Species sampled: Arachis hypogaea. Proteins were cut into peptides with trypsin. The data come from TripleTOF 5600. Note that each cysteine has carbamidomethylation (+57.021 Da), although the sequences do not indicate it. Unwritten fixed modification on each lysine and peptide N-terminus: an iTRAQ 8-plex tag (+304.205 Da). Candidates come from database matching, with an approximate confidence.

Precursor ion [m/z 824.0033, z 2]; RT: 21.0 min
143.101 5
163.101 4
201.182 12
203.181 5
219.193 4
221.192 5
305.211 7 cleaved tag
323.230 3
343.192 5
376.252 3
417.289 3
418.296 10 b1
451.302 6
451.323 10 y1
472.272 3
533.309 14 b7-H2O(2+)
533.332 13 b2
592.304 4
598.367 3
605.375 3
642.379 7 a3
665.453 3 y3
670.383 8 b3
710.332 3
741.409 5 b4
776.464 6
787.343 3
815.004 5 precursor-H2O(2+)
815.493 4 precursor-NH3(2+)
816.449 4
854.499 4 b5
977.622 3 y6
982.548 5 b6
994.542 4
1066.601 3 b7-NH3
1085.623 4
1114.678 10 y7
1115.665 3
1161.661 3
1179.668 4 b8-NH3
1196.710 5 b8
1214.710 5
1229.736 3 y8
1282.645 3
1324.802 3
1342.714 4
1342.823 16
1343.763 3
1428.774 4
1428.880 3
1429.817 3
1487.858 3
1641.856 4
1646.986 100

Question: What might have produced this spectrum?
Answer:
1) IDHALQTIK | confident, 99%

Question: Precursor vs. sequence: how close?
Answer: The expected m/z is 824.0061, making the error -3.4 ppm.

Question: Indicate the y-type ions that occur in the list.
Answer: y1, y3, y6, y7 and y8.